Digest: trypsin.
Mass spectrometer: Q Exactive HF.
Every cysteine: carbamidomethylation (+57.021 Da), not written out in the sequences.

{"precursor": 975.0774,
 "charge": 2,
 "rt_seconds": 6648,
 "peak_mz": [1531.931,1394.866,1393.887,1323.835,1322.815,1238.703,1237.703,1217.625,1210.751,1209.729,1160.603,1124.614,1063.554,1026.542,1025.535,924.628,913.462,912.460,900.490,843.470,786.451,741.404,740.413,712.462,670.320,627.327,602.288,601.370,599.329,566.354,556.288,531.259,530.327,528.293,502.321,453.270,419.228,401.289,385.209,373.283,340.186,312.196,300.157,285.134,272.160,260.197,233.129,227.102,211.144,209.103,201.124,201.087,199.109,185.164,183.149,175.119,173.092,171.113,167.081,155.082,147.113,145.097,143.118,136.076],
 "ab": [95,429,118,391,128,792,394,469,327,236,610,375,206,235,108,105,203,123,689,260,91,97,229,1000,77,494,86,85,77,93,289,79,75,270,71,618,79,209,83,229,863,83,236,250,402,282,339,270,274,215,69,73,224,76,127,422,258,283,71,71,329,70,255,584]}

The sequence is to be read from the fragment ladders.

In neutral form, the 2+ precursor at m/z 975.0774 has a mass of 1948.140 Da.

With water plus a proton (19.018) as the starting point, the y ladder from the C-terminus reads:
y1 147.113: +128.095 = K
y2 260.197: +113.084 = L/I
y3 373.283: +113.086 = L/I
y4 502.321: +129.038 = E
y6 712.462: +210.141 = possibly L/I + P (order not shown)
y8 924.628: +212.166 = possibly L/I + V (order not shown)
y(n) 1393.887: +469.259 = a stretch of undetermined residues
Between the last y ion and the whole peptide (MH+): 555.26 = a stretch of undetermined residues

The b ions, taken from the N-terminus, build up from a proton (1.007):
b2 173.092: +172.085 = possibly A + T (order not shown)
b3 272.160: +99.068 = V
b4 419.228: +147.068 = F
b5 556.288: +137.060 = H
b6 627.327: +71.039 = A
b7 740.413: +113.086 = L/I
b9 912.460: +172.047 = possibly D + G (order not shown)
b10 1025.535: +113.075 = L/I
b11 1124.614: +99.079 = V
b12 1237.703: +113.089 = L/I

Reading, N- to C-terminus: (172.085 Da)VFHAL(172.047 Da)LVL(210.141 Da)ELLK (unresolved stretches are given as masses). L stands for leucine or isoleucine, which have the same mass.

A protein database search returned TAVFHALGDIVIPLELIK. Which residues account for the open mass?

TA weighs 172.085, for the gap of 172.085.
GD weighs 172.048, for the gap of 172.047.
PL weighs 210.137, for the gap of 210.141.
Peptide mass: 1948.140 Da (calculated).

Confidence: very strong, 99%
Peak assignments: 147.113 is y1, 260.197 is y2, 373.283 is y3, 502.321 is y4, 712.462 is y6, 924.628 is y8, 1209.729 is y11, 1322.815 is y12, 1393.887 is y13, 173.092 is b2, 272.160 is b3, 419.228 is b4, 556.288 is b5, 627.327 is b6, 740.413 is b7, 912.460 is b9, 1025.535 is b10, 1124.614 is b11, 1237.703 is b12, 155.082 is b2-H2O, 145.097 is a2, 528.293 is a5, 599.329 is a6, 340.186 is internal PLE, 385.209 is internal GDIV, 453.270 is internal IPLE, 566.354 is internal PLELI